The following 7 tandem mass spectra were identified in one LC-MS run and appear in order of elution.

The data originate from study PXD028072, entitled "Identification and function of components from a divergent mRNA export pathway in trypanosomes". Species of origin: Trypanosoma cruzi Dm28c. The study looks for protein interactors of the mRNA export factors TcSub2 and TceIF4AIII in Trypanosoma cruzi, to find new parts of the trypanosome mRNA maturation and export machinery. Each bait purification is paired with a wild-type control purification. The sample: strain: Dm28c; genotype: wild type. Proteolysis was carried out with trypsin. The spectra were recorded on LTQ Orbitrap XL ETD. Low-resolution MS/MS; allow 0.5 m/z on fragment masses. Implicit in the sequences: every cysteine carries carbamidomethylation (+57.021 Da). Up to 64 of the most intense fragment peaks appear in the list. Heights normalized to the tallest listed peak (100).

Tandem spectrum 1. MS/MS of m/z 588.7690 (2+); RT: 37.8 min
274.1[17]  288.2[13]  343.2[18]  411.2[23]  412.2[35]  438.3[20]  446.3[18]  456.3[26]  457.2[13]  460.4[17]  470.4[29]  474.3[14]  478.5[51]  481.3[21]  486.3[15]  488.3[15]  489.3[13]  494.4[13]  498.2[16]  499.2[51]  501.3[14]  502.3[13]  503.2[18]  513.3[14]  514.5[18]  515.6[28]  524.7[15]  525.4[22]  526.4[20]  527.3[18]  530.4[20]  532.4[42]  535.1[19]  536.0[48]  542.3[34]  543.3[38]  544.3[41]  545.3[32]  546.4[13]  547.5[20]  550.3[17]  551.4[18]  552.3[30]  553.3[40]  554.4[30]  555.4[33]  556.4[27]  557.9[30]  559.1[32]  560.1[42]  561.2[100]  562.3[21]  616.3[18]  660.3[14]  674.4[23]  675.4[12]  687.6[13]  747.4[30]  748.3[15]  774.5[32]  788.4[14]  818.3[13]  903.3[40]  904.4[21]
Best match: ICDNIDVDGR
Reliability: almost certain
Interpreted peaks: 274.1 b2; 446.3 y4; 486.3 b4-NH3; 503.2 b4; 532.4 y9(2+); 561.2 y5; 562.3 y5 iso1; 616.3 b5; 674.4 y6; 675.4 y6 iso1; 788.4 y7; 903.3 y8; 904.4 y8 iso1

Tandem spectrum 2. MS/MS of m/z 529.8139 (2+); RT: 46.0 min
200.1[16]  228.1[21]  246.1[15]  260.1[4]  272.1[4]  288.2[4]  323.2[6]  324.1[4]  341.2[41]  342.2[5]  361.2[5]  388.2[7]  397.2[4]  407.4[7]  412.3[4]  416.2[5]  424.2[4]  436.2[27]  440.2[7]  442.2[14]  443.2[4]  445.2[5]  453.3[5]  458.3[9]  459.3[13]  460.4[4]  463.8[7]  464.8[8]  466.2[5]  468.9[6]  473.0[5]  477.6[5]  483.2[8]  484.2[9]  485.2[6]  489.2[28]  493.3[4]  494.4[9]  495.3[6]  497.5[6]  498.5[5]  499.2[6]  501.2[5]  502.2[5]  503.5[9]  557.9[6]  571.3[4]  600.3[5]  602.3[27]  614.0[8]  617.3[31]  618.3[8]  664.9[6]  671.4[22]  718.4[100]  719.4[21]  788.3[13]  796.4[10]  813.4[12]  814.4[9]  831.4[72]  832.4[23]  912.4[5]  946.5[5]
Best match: NLLTSAAQIK
Reliability: almost certain
Interpreted peaks: 200.1 a2; 228.1 b2; 260.1 y2; 323.2 b3-H2O; 341.2 b3; 388.2 y3; 416.2 y8(2+); 424.2 b4-H2O; 442.2 b4; 443.2 b4 iso1; 459.3 y4; 460.4 y4 iso1; 617.3 y6; 618.3 y6 iso1; 671.4 b7; 718.4 y7; 719.4 y7 iso1; 813.4 y8-H2O; 831.4 y8; 832.4 y8 iso1; 912.4 b9

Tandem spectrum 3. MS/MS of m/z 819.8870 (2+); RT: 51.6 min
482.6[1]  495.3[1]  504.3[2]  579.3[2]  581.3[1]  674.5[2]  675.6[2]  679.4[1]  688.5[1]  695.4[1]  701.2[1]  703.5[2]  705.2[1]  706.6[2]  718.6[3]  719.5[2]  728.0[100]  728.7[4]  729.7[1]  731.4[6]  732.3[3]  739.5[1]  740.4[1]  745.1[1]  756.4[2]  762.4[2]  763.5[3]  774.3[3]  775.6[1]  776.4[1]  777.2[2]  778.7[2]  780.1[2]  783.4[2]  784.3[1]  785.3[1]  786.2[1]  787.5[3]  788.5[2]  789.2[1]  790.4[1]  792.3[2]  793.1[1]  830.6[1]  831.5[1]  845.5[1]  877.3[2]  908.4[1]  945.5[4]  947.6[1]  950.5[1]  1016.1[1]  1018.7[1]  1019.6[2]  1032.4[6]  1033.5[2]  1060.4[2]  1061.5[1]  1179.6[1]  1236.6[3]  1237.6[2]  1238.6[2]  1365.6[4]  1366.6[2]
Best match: ICEGFSDVGGLEEVK
Reliability: highly likely
Interpreted peaks: 674.5 y6; 731.4 y7; 732.3 y7 iso1; 763.5 y14(2+); 945.5 y9

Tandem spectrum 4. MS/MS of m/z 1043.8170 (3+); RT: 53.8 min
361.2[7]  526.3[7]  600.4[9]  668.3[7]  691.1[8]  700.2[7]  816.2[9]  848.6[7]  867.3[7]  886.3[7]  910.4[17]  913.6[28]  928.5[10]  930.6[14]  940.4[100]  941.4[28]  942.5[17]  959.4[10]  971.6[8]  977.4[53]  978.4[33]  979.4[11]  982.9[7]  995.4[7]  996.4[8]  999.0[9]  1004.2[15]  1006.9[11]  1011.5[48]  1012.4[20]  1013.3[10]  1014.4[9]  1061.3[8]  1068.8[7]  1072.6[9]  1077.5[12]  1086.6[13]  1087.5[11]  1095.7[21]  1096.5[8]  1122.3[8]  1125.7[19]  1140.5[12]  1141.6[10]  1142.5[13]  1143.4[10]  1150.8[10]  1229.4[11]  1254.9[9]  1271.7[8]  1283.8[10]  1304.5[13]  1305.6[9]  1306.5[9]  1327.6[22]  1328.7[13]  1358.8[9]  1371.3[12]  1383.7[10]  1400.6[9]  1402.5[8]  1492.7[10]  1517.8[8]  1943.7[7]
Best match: YAEEHSLFPTEPQEAEMEAPNEPLTAAK
Reliability: highly likely
Interpreted peaks: 600.4 y6; 913.6 y17(2+); 940.4 y9; 941.4 y9 iso1; 959.4 b8-H2O; 977.4 b8; 978.4 b8 iso1; 995.4 b17(2+); 1011.5 y10; 1012.4 y10 iso1; 1086.6 b19-H2O(2+); 1095.7 b19(2+); 1140.5 y11; 1141.6 y11 iso1; 1150.8 y21(2+); 1271.7 y12; 1304.5 b11; 1305.6 b11 iso1; 1383.7 y25(2+); 1400.6 y13

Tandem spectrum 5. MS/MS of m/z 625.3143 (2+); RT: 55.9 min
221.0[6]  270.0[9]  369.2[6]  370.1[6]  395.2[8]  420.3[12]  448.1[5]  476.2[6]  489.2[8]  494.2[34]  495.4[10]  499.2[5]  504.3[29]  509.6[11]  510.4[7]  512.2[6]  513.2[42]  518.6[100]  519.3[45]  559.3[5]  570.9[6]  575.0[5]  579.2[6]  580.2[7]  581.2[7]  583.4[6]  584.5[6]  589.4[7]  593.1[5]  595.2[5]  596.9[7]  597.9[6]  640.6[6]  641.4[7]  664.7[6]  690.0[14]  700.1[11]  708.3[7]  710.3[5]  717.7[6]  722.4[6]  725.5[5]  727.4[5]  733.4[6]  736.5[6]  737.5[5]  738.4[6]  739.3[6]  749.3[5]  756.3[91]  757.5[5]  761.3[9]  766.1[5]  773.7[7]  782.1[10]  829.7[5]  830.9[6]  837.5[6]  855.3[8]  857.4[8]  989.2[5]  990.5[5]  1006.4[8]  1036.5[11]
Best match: [Gln->pyro-Glu]-QLPATPTYYGR
Reliability: highly likely
Interpreted peaks: 395.2 y3; 420.3 y7-H2O(2+); 476.2 b5-H2O; 494.2 b5; 495.4 b5 iso1; 504.3 y9-H2O(2+); 513.2 y9(2+); 641.4 y5-H2O; 738.4 y6-H2O; 756.3 y6; 857.4 y7

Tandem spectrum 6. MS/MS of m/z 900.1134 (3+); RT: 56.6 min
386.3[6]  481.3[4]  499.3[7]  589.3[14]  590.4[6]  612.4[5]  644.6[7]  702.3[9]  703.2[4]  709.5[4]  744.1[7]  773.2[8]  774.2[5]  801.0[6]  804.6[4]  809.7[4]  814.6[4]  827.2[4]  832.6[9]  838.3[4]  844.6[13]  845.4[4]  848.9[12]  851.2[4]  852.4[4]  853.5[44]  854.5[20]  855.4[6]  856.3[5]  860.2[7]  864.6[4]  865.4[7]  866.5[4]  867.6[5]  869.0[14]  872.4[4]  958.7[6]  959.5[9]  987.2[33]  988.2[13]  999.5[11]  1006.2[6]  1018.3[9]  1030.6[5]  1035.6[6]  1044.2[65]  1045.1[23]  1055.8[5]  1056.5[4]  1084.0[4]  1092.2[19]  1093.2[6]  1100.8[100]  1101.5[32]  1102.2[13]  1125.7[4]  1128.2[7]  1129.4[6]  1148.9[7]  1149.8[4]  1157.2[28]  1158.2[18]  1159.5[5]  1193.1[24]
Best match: ADQAILNGESVEAIKEADAAIGNQDR
Reliability: almost certain
Interpreted peaks: 386.3 b4; 481.3 b5-H2O; 499.3 b5; 589.3 y5; 590.4 y5 iso1; 612.4 b6; 702.3 y6; 703.2 y6 iso1; 773.2 y7; 774.2 y7 iso1; 801.0 y15(2+); 844.6 y8; 845.4 y8 iso1; 958.7 y18(2+); 959.5 y9; 987.2 y19(2+); 999.5 b10; 1030.6 y10; 1044.2 y20(2+); 1100.8 y21(2+); 1157.2 y22(2+); 1159.5 y11; 1193.1 y23(2+)

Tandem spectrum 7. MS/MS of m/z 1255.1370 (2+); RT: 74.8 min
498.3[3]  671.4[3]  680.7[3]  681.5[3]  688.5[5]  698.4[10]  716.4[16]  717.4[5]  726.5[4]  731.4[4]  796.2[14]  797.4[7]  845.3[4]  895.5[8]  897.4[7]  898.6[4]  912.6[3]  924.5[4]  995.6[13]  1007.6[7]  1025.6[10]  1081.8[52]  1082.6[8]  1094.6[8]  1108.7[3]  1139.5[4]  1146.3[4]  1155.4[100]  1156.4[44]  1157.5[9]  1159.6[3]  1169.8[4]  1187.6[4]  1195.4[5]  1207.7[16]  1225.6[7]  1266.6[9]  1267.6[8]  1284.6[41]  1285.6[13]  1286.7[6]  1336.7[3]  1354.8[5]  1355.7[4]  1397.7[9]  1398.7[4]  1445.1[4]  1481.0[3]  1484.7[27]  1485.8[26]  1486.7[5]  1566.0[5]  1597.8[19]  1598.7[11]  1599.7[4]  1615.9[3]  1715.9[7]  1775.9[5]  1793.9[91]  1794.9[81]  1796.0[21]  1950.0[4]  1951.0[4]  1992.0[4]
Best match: TVFPDGVPVLSIEPYVNYGWEK
Reliability: highly likely
Interpreted peaks: 688.5 a7; 698.4 b7-H2O; 716.4 b7; 717.4 b7 iso1; 796.2 y6; 797.4 y6 iso1; 895.5 y7; 897.4 y15(2+); 912.6 b9; 1007.6 b10-H2O; 1025.6 b10; 1081.8 y19(2+); 1094.6 b11-H2O; 1155.4 y9; 1156.4 y9 iso1; 1207.7 b12-H2O; 1225.6 b12; 1266.6 y10-H2O; 1284.6 y10; 1285.6 y10 iso1; 1336.7 b13-H2O; 1354.8 b13; 1355.7 b13 iso1; 1397.7 y11; 1398.7 y11 iso1; 1484.7 y12; 1485.8 y12 iso1; 1597.8 y13; 1598.7 y13 iso1; 1775.9 y15-H2O; 1793.9 y15; 1794.9 y15 iso1; 1950.0 y17; 1951.0 y17 iso1